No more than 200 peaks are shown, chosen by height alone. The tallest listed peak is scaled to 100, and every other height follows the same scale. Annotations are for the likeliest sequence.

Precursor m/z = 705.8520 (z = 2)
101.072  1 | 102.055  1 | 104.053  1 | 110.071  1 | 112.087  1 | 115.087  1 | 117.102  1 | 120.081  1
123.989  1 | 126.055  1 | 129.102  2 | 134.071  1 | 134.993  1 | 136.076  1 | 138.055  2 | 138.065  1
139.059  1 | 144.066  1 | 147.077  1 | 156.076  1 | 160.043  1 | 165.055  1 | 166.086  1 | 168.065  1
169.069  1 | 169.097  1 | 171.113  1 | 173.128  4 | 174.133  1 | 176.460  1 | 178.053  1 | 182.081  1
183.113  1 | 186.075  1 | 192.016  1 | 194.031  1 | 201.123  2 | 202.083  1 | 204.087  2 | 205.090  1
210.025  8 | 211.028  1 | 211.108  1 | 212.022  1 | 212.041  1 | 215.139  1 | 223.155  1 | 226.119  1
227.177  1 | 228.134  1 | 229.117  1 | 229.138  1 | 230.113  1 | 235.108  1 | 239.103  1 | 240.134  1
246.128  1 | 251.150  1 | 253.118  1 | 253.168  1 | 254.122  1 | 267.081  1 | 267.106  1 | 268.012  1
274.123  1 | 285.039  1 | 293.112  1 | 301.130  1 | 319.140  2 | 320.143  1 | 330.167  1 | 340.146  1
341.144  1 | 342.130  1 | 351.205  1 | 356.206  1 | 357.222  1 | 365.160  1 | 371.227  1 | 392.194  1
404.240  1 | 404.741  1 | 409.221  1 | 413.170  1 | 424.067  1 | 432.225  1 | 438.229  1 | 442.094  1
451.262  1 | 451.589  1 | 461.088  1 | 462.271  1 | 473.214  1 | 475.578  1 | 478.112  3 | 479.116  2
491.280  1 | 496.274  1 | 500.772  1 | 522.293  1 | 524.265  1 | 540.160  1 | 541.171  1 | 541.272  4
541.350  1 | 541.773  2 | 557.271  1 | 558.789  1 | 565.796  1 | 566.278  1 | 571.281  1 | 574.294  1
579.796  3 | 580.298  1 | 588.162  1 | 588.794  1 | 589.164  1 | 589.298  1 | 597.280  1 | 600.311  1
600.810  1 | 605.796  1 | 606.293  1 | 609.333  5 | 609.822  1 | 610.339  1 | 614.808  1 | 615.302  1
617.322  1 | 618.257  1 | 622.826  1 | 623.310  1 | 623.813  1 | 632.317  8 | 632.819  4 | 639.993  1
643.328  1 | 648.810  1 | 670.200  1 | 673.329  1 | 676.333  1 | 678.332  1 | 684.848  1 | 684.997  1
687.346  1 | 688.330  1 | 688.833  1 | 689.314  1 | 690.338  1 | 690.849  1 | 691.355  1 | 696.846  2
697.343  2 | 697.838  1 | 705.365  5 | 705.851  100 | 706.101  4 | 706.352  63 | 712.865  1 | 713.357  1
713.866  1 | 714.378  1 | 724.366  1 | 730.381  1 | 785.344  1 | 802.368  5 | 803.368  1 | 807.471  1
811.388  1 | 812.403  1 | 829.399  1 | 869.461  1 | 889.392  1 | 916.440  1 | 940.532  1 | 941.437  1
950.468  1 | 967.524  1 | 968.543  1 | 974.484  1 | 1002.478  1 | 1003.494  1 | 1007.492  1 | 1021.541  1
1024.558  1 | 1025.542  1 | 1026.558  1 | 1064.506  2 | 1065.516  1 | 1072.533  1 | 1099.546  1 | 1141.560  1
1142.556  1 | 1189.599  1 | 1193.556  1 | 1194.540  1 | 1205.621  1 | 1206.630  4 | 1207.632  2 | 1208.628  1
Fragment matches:
y1: 166.086
y2: 253.118
y3: 409.221
y4: 522.293
y5: 609.333
y6: 724.366
y7: 811.388
y10^2: 541.272
y11^2: 605.796
b2: 201.123
b3: 330.167
b6: 600.311
b7: 687.346
b8: 802.368
b9: 889.392
b10: 1002.478
b11^2: 579.796
b12^2: 623.310
y2-H2O: 235.108
y3-NH3: 392.194
y8-NH3: 950.468
y9-NH3: 1007.492
y10-NH3: 1064.506
y11-NH3: 1193.556
y11-NH3^2: 597.280
b2-H2O: 183.113
b8-NH3: 785.344
b11-NH3: 1141.560
b11-NH3^2: 571.281
b12-NH3^2: 614.808
a2: 173.128
a10: 974.484
precursor-H2O^2: 696.846
precursor-NH3^2: 697.343
precursor^2: 705.851
internal-SLR: 357.222
immonium E: 102.055
immonium R-NH3: 112.087
immonium F: 120.081
a2 M+1: 174.133
y2 M+1: 254.122
y10^2 M+1: 541.773
b11^2 M+1: 580.298
y11^2 M+1: 606.293
y5 M+1: 610.339
b12^2 M+1: 623.813
precursor^2 M+1: 706.352
b8 M+1: 803.368
y10-NH3 M+1: 1065.516
b11-NH3 M+1: 1142.556
Best match: SLEGGRSDSLRSF
Posterior probability: 99%
Other candidates: -
Modifications: none | Molecular formula: C58H95N19O22 | Monoisotopic mass: 1409.6899 Da | Precursor mass error: -0.3 ppm | Share of listed intensity explained: 69% | Bond coverage: 9 of 12 | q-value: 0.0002 | Organism: Homo sapiens

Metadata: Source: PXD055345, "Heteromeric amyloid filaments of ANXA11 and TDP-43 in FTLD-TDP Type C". The specimen is from Homo sapiens. Protein cleavage by chymotrypsin. Spectra were acquired by HCD fragmentation; the instrument was Q Exactive Plus.